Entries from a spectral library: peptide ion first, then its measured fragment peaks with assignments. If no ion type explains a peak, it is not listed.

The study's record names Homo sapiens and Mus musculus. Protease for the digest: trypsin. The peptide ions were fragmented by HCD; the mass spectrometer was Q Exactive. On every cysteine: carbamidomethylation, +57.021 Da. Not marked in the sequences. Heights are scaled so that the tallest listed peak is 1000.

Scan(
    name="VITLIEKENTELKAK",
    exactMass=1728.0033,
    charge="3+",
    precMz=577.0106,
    peaks=[
    (129.103,853,"y1-H2O"),
    (130.087,175,"y1-NH3"),
    (147.113,322,"y1"),
    (185.165,1000,"a2"),
    (213.160,325,"b2"),
    (218.150,150,"y2"),
    (314.209,87,"b3"),
    (530.808,107,"y9++"),
    (595.330,139,"y10++"),
    (651.869,321,"y11++"),
    (708.421,126,"y12++"),
    (758.936,532,"y13++"),
    (803.472,110,"y7"),
    (932.511,197,"y8"),
    (1060.606,132,"y9"),
    (1189.643,164,"y10"),
    (1302.743,79,"y11")
]
)
Probability: 0.99